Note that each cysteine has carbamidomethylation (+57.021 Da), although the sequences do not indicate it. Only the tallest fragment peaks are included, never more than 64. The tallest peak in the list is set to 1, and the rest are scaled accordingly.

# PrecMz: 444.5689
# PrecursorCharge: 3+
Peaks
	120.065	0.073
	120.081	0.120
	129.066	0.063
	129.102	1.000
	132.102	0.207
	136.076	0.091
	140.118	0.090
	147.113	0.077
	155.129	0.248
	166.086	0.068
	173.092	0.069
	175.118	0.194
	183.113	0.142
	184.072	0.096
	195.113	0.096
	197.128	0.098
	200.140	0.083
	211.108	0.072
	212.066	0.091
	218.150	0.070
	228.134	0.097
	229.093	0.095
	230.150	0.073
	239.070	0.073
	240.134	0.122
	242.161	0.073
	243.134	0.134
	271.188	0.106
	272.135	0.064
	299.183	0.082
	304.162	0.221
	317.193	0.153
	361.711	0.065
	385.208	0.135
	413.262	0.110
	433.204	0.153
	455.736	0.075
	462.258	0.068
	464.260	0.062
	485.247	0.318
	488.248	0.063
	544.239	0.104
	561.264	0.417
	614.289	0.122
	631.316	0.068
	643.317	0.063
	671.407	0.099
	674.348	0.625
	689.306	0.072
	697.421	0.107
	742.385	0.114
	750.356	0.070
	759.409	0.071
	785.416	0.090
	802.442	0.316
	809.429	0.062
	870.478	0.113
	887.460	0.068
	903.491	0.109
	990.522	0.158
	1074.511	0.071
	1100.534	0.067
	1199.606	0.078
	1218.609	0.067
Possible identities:
  LNNSTKIQEER	0.99
Modified residues: none
Calculated monoisotopic mass: 1330.6841 Da
Intensity explained: 32%
Backbone bonds with an ion: 10 of 10
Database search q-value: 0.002
Species: Caenorhabditis elegans
Measured neutral mass: 1330.685 Da
Cleavage: one end was not made by the enzyme
Order not fixed by the main ion series: none
Fragment assignments: y1 at 175.118; a2 at 200.140; b2-17 at 211.108; b2 at 228.134; y2 at 304.162; y3 at 433.204; y4-17 at 544.239; y4 at 561.264; y5 at 674.348; y6-17 at 785.416; y6 at 802.442; y7 at 903.491; y8 at 990.522; y10 at 1218.609

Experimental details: organism=Caenorhabditis elegans. The digestion used chymotrypsin.